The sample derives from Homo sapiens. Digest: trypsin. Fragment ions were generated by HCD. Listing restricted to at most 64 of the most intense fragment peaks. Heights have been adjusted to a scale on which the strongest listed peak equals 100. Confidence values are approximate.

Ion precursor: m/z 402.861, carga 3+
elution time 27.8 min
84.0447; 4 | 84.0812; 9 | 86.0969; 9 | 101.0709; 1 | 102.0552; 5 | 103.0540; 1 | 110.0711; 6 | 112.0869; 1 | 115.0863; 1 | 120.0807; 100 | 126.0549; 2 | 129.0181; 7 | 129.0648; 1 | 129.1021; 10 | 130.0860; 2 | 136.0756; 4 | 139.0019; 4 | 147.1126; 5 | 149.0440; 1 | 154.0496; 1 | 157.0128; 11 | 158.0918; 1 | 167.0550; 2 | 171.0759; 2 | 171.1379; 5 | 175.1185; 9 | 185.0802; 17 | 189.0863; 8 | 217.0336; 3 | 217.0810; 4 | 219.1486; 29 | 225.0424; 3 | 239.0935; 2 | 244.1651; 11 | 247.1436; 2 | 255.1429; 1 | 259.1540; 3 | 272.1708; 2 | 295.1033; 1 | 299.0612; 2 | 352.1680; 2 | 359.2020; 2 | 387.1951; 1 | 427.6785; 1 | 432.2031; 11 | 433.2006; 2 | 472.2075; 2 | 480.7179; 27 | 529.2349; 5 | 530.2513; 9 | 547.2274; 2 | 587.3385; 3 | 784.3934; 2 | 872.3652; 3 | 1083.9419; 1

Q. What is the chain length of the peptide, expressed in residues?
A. The peptide has 10 residues.

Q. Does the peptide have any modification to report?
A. Yes. On the peptide: carbamidomethylation on C8.

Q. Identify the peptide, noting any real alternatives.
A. FVAGERDC(+57.02)PR
Confidence in the match: very high, 99%

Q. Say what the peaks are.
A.
ion	m/z
imm F	120.08
a2	219.15
y8++	480.72
y3	432.20
y9++	530.25
y1	175.12
imm E	102.06
imm E-H2O	84.04
y7-NH3	872.37
b2	247.14
y8-NH3++	472.21
y4	547.23
y2	272.17
y5++	352.17
y1-NH3	158.09
int(AG-CO)	101.07
int(AG)	129.06
y2-NH3	255.14
imm R-NH3	112.09

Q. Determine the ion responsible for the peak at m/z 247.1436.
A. m/z 247.1436: b2, the first 2 residues (FV), charge 1+.

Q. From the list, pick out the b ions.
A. b2.